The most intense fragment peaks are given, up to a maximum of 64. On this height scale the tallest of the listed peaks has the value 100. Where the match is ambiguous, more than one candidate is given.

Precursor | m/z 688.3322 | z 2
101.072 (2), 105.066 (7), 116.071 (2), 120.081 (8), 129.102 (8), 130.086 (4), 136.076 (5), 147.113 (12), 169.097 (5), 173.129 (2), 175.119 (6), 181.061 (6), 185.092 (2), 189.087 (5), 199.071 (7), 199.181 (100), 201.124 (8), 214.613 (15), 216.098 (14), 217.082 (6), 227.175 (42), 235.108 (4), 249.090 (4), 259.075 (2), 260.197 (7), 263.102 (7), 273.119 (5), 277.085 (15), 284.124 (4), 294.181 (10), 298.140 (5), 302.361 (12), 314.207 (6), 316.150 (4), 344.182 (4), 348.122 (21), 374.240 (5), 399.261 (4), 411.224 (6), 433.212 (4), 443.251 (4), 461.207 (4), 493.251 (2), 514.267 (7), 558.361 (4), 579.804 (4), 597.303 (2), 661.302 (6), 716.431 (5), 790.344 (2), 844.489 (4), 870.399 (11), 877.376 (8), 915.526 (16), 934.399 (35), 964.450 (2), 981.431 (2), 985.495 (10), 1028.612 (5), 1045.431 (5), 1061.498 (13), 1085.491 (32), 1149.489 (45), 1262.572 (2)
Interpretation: IISQGSEM[+15.9949]GYFK - confident
Mods: oxidation on M8
Monoisotopic mass: 1374.6490 Da
Cleavages seen: 10 of 11
Peak labels: 101.072: imm. Q, 120.081: imm. F, 129.102: y1-18, 130.086: y1-17, 136.076: imm. Y, 147.113: y1, 173.129: int(IS-28), 189.087: int(SE-28), 199.071: int(SE-18), 199.181: a2, 201.124: int(IS), 216.098: int(SQ), 217.082: int(SE), 227.175: b2, 273.119: int(SQG), 294.181: y2, 314.207: b3, 514.267: y4, 597.303: y5-64, 661.302: y5, 790.344: y6, 870.399: y8-64, 877.376: y7, 934.399: y8, 1045.431: y9-17, 1085.491: y10-64, 1149.489: y10, 1262.572: y11
Probably co-isolated: M[+15.9949]EAIAQSAAIGAVK (2+), giving 277.085: b2, 348.122: b3, 374.240: y4, 461.207: b4, 558.361: y6, 716.431: y8, 844.489: y9, 915.526: y10, 1028.612: y11

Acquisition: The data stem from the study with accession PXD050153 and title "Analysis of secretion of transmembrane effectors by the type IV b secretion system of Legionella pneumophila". Material from Legionella pneumophila was analysed. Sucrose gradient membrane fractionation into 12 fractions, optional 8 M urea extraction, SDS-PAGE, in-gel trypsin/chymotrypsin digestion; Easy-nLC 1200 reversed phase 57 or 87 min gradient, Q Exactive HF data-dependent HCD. The proteins were cleaved with trypsin. The fragments were produced by HCD.